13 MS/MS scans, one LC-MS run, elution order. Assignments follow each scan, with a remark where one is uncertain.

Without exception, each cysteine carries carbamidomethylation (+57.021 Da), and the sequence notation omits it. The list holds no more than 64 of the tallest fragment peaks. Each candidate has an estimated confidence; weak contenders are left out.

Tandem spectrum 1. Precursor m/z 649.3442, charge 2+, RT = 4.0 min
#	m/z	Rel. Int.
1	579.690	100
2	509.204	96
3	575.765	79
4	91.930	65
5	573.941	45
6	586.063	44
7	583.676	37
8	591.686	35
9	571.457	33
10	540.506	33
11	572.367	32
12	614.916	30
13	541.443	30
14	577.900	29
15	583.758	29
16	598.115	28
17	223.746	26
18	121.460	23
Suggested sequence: TFAFQMQIRR
Posterior probability: 0.55
Fragment ions:
mz,ion
572.367,y4

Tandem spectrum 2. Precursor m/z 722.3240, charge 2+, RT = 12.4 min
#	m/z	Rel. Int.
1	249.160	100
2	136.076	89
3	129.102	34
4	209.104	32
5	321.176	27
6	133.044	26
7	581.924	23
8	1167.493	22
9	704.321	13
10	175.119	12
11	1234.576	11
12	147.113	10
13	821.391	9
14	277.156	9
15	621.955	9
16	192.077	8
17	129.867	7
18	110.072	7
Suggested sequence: unidentified

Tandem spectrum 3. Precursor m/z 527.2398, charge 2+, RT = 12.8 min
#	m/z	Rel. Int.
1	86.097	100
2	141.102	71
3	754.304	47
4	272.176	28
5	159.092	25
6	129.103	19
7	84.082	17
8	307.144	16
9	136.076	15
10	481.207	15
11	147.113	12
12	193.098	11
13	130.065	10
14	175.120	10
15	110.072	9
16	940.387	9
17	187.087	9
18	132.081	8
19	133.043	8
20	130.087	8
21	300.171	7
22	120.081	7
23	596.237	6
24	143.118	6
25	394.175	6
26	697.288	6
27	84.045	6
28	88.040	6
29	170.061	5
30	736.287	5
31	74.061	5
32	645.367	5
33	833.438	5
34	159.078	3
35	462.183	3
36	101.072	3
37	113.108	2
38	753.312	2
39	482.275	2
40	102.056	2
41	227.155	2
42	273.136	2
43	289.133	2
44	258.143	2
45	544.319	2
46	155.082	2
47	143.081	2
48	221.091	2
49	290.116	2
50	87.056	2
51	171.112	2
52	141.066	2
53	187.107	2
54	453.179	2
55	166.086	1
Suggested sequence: unidentified

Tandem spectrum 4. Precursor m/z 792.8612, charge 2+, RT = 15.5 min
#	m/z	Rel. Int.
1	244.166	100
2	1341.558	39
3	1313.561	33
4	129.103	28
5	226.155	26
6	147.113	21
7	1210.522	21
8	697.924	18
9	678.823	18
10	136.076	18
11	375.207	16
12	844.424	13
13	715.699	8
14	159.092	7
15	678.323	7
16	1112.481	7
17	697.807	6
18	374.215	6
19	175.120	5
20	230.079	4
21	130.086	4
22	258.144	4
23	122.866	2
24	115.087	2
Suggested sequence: NDGSQERPYYMPK
Posterior probability: 0.90
Fragment ions:
mz,ion
129.103,y1-18
130.086,y1-17
136.076,immonium Y
147.113,y1
226.155,y2-18
230.079,b2
244.166,y2
375.207,y3
678.323,y11^2+
1210.522,b10
1313.561,a11
1341.558,b11

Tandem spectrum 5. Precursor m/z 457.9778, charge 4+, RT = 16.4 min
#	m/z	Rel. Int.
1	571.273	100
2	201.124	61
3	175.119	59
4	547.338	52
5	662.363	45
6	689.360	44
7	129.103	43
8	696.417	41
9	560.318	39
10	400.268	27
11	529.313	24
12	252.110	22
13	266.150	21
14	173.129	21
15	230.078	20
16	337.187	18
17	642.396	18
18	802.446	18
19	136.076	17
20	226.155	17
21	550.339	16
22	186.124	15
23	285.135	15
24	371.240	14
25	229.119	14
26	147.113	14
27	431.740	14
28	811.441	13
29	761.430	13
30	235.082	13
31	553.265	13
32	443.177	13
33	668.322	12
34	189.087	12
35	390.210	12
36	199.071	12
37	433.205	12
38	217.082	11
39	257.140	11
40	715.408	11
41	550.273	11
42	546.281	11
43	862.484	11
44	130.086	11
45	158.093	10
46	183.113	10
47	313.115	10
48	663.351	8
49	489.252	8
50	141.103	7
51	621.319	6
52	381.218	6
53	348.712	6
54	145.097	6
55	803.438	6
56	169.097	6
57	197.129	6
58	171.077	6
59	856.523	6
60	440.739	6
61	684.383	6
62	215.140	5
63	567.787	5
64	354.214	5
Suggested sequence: SLSGVYMNSMLTQIER
Posterior probability: 0.55
Fragment ions:
mz,ion
136.076,immonium Y
158.093,y1-17
173.129,a2
175.119,y1
183.113,b2-18
201.124,b2
489.252,y8^2+
546.281,y9^2+

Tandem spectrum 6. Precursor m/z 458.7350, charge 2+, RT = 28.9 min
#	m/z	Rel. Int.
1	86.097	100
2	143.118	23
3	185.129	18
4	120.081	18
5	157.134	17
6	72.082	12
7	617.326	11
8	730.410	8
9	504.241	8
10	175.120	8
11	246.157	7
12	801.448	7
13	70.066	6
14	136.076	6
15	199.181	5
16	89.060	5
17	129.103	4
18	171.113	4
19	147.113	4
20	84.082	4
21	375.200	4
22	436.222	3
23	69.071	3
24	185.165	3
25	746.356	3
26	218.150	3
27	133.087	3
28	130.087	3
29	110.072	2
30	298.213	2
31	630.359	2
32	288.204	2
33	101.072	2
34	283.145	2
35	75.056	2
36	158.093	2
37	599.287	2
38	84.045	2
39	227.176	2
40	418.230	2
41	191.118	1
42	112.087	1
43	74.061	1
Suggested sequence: GIFYSMAK
Posterior probability: 0.99
Fragment ions:
mz,ion
84.082,immonium K-17
86.097,immonium L/I
120.081,immonium F
129.103,y1-18
130.087,y1-17
136.076,immonium Y
143.118,a2
147.113,y1
171.113,b2
218.150,y2
436.222,y4
599.287,y5
746.356,y6

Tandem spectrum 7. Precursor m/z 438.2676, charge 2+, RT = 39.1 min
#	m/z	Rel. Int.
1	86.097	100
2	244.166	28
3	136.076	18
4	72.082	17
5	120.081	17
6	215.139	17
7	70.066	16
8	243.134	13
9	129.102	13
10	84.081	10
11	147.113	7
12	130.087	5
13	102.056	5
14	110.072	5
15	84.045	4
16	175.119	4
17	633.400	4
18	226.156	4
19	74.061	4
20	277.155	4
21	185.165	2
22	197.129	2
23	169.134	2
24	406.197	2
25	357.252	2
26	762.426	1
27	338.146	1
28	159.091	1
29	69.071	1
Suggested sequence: ELLLYPK
Posterior probability: 0.30
Fragment ions:
mz,ion
70.066,immonium P
84.045,immonium E-18
84.081,immonium K-17
86.097,immonium L/I
102.056,a1
129.102,y1-18
130.087,y1-17
136.076,immonium Y
147.113,y1
215.139,a2
226.156,y2-18
243.134,b2
244.166,y2
277.155,internal LY
633.400,y5

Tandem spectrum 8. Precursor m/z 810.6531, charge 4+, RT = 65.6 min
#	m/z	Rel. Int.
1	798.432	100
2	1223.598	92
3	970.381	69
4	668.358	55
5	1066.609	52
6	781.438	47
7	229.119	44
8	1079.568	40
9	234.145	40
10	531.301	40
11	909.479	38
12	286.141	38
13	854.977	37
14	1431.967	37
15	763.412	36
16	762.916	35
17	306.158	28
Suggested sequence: QFGM[Oxidation]M[Oxidation]QSQIGYDILAEDTITALLHNNRK
Posterior probability: 0.90
Fragment ions:
mz,ion
229.119,internal DI
531.301,y4
668.358,y5
762.916,y13^2+
763.412,y13^2+ M+1
781.438,y6
798.432,y14^2+
854.977,y15^2+
970.381,b8
1066.609,y9

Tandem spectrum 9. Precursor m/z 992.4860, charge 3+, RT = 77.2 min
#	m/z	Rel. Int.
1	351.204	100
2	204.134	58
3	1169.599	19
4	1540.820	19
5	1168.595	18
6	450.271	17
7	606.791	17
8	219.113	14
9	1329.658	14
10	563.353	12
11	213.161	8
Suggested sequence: KFNSFAEGTFTVFAEMYENQALVFGK
Posterior probability: 0.60
Fragment ions:
mz,ion
204.134,y2
213.161,internal LV
219.113,internal FA
351.204,y3
450.271,y4
563.353,y5
606.791,b11-18^2+
1168.595,y10
1169.599,y10 M+1
1329.658,b12

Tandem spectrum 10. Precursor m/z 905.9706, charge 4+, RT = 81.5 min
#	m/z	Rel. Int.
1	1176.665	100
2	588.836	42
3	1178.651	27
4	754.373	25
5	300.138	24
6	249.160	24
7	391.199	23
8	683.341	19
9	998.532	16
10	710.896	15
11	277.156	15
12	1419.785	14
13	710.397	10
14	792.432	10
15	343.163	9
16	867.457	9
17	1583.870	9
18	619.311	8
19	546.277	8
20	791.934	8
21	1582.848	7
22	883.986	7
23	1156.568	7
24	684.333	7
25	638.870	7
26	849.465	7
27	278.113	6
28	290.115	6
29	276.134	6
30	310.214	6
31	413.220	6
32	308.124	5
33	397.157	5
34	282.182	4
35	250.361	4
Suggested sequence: LYNLDVFQYELNNPMALYGSVPVLLAHSFHR
Posterior probability: 0.90
Fragment ions:
mz,ion
249.160,a2
276.134,internal FQ
277.156,b2
278.113,internal YN
290.115,internal YGS-18
300.138,internal PMA
308.124,internal YGS
310.214,internal PVL
343.163,internal NLD
391.199,b3
413.220,internal PMAL
546.277,y4
588.836,y10^2+
619.311,b5
683.341,y5
710.397,y13^2+
710.896,y13^2+ M+1
754.373,y6
791.934,y14^2+
792.432,y14^2+ M+1
867.457,y7
883.986,y16^2+
1156.568,b9
1176.665,y10
1419.785,y13
1582.848,y14

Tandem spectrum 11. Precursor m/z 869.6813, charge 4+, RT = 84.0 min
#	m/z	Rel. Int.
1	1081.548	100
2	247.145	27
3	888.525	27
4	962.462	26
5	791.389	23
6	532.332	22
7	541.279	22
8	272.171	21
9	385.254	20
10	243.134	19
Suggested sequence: FSPLCQWLYLEAADTVESLGNPGHEEFLPR
Posterior probability: 0.60
Fragment ions:
mz,ion
243.134,internal LE
272.171,y2
385.254,y3
532.332,y4
541.279,y9^2+
791.389,y14^2+
1081.548,y9

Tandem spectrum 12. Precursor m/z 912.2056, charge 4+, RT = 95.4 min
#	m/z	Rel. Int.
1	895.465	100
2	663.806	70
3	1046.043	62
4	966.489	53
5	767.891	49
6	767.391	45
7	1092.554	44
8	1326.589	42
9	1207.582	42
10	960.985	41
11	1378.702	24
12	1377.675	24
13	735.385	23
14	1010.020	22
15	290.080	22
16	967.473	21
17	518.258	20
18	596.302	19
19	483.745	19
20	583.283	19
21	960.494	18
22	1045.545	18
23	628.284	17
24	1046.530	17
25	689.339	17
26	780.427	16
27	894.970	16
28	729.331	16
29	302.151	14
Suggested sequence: LPGEGAALADACEAMVAVMAALGVAVDGGKDSLSMAAR
Posterior probability: 0.85
Fragment ions:
mz,ion
290.080,internal CE
518.258,y10^2+
596.302,b7
689.339,y14^2+
735.385,y7
767.391,y16^2+
767.891,y16^2+ M+1
780.427,b9
894.970,y19^2+
895.465,b10
960.494,y20^2+
966.489,b11
1010.020,y21^2+
1045.545,y22^2+
1092.554,y11
1207.582,y12
1326.589,b14
1377.675,y14

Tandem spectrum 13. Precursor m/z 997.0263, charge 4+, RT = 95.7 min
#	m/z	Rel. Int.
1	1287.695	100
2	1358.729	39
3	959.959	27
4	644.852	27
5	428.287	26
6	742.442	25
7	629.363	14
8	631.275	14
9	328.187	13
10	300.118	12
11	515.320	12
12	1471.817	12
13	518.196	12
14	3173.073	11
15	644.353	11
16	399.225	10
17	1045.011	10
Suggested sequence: AMEDAILTLCEQLKDDAVALVDVIAPSDFVLNSPIAK
Posterior probability: 0.90
Fragment ions:
mz,ion
300.118,internal PSD
328.187,internal LVD
399.225,internal ALVD
428.287,y4
515.320,y5
518.196,b5
629.363,y6
631.275,b6
644.353,y12^2+
742.442,y7
1287.695,y12
1358.729,y13
1471.817,y14

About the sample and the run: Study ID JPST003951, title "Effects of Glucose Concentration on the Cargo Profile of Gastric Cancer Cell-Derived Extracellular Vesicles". The analysed material came from Mus musculus. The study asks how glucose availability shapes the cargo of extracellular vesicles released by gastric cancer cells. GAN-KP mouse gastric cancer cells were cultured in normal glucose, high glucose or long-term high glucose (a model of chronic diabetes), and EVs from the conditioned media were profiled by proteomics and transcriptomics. Sample details: strain: GAN-KP gastric cancer cells; material: extracellular vesicles from conditioned medium. Digestion was done with trypsin. The data come from Q Exactive.